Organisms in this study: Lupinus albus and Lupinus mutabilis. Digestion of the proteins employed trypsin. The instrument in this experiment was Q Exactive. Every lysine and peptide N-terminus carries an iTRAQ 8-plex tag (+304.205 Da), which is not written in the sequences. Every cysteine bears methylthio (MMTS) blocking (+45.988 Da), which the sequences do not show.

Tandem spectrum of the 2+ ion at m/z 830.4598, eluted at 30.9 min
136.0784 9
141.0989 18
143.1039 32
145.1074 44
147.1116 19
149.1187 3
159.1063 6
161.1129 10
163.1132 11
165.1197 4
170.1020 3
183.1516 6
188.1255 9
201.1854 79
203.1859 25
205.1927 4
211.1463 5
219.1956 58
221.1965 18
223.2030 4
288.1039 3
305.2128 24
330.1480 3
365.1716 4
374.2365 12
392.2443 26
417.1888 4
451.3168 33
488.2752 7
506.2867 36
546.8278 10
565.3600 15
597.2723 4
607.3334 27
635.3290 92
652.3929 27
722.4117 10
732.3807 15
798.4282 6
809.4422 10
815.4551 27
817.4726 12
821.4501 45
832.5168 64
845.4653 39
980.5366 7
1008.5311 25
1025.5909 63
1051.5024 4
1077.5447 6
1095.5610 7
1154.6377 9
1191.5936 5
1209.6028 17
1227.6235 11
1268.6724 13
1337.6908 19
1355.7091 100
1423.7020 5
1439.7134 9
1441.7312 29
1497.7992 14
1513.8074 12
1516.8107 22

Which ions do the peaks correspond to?
ion	m/z
y1+	451.3168
y2+	565.3600
y3+	652.3929
y4+	815.4551
y6+	1025.5909
y7+	1154.6377
y8+	1268.6724
b1+	392.2443
b2+	506.2867
b3+	635.3290
b4+	732.3807
b5+	845.4653
b6+	1008.5311
b7+	1095.5610
b8+	1209.6028
y4-NH3+	798.4282
b2-H2O+	488.2752
b7-H2O+	1077.5447
b8-H2O+	1191.5936
a3+	607.3334
a5+	817.4726
a6+	980.5366
prec-H2O++	821.4501
intact tag	305.2128

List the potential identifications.
* SNEPIYSNK, very high

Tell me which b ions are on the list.
b1, b2, b3, b4, b5, b6, b7 and b8.